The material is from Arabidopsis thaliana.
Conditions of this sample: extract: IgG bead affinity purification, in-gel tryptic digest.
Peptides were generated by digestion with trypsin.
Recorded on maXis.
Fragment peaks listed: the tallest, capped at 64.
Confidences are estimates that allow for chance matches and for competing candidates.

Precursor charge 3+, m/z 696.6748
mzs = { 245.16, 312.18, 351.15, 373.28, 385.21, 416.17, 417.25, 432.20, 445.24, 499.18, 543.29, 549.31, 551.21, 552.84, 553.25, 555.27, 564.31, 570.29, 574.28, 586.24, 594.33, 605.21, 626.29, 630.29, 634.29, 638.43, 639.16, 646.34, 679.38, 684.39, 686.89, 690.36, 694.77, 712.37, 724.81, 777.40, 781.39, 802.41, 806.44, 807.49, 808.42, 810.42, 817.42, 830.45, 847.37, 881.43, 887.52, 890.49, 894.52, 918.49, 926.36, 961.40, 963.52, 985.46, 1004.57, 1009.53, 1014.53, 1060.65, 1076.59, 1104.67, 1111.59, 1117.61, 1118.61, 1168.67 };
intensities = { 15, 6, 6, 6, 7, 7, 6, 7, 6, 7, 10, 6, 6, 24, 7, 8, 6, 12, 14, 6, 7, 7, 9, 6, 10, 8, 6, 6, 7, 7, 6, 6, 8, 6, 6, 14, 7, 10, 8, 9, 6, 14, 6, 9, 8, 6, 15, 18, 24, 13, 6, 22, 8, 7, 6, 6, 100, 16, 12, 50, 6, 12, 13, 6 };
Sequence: MNSVESAQNIPSFLEFFK - highly likely
Modified residues: none
Molecular formula: C95H142N22O29S
Monoisotopic mass: 2087.0034 Da
Precursor mass error: -0.4 ppm
Intensity explained: 25%
Bond coverage: 6 of 17
Residues the ladder does not order: M1-V4, E5-Q8, P11-S12, F13-L14, E15-K18
Assigned peaks:
ion	m/z
b4	432.20
internal IPSF	445.24
y9²⁺	564.31
y4	570.29
y12-NH3²⁺	712.37
y6	830.45
b8	847.37
b9	961.40
y8	1014.53